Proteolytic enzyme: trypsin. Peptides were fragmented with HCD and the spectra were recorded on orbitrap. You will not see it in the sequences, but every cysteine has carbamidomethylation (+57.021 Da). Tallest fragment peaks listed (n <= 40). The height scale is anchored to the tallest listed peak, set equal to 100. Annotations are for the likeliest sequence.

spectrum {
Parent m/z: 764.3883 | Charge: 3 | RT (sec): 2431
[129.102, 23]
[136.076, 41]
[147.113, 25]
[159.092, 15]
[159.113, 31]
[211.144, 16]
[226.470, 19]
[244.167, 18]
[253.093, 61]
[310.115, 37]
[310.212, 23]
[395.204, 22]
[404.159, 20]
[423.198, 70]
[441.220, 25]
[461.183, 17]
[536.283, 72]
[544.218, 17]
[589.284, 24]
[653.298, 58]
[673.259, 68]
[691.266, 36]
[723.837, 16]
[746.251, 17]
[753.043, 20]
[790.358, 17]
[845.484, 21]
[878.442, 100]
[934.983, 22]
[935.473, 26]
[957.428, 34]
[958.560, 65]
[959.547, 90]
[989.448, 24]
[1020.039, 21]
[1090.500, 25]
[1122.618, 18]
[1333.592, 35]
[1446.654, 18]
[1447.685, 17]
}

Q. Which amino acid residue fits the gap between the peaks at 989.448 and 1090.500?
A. A gap of 101.052 fits threonine (T), residue mass 101.048.

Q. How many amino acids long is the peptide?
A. The peptide is 22 residues long.

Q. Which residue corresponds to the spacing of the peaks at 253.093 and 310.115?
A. The peaks are 57.022 apart, matching glycine (G) with residue mass 57.021.

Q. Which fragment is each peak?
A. internal LP at 211.14, b2 at 253.09, b3 at 310.12, internal PIV at 310.21, a4 at 395.20, b4 at 423.20, y3 at 441.22, b5 at 536.28, y5 at 653.30, y14^2+ at 723.84, y6 at 790.36, b8 at 845.48, y17^2+ at 878.44, y18^2+ at 934.98, b9 at 958.56, y9 at 989.45, y20^2+ at 1020.04, y10 at 1090.50, y13 at 1333.59, y14 at 1446.65

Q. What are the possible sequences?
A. DHGLLPIVIGDATGAAHPDHER (0.99)

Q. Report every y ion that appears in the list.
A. y3, y5, y6, y9, y10, y13, y14, y17, y18 and y20.

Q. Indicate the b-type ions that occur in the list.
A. b2, b3, b4, b5, b8 and b9.

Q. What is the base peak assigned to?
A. Peak m/z 878.442 -> y17^2+: the last 17 residues (PIVIGDATGAAHPDHER), charge 2+.